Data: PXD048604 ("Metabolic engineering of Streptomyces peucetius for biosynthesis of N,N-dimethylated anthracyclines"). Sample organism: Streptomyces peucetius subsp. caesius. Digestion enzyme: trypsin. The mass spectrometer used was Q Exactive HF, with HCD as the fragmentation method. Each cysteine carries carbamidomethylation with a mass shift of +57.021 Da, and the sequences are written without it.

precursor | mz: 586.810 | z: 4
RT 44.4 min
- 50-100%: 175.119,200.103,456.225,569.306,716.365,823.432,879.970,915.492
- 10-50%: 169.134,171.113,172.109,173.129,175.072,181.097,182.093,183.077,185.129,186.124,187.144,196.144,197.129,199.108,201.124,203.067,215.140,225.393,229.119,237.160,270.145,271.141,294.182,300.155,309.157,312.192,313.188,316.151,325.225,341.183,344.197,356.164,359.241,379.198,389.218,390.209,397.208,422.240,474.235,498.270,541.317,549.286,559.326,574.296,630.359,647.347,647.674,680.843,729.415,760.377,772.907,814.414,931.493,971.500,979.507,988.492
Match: SDLAQALTIAGKQERETELDR
Estimated confidence: 0.99
Mods: none | Formula: C97H166N30O37 | Monoisotopic mass: 2343.2030 Da | Matched intensity: 39% | Residues the ladder does not order: S1-D2, A4-Q5, G11-E18, L19-D20
Interpreted peaks:
a2	175.072
y1	175.119
b2	203.067
AQA internal	271.141
LAQ internal	313.188
b3	316.151
y14^3+	549.286
y11^2+	680.843
y12^2+	716.365
y13^2+	772.907
y14^2+	823.432
y15^2+	879.970
y16^2+	915.492
b18^2+	971.500
Probably mixed in: LADLWEQAAR [z=2] - b2 185.129, b3 300.155, y5 574.296, y6 760.377, y8 988.492